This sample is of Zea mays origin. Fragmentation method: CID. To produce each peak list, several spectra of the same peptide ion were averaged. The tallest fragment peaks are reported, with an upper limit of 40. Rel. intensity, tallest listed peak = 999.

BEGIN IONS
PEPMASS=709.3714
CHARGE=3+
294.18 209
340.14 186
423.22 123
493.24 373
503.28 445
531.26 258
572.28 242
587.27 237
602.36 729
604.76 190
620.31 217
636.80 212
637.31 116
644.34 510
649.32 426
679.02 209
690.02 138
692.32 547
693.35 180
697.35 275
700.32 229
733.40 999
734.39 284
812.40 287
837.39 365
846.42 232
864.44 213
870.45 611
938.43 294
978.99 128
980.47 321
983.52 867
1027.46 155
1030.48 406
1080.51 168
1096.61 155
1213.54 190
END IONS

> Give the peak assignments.
y(4) at 503.28, b(4) at 531.26, y(9)^2+ at 572.28, y(5) at 602.36, b(10)-NH3^2+ at 620.31, y(10)^2+ at 636.80, y(10)^2+ 13C at 637.31, b(5) at 644.34, y(11)^2+ at 693.35, b(11)^2+ at 697.35, y(6) at 733.40, y(6) 13C at 734.39, b(13)^2+ at 812.40, y(7) at 870.45, b(8) at 983.52, y(8) at 1030.48, b(9) at 1096.61

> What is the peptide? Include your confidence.
RPNYLPIELC(cam)HMVSLQR (confident)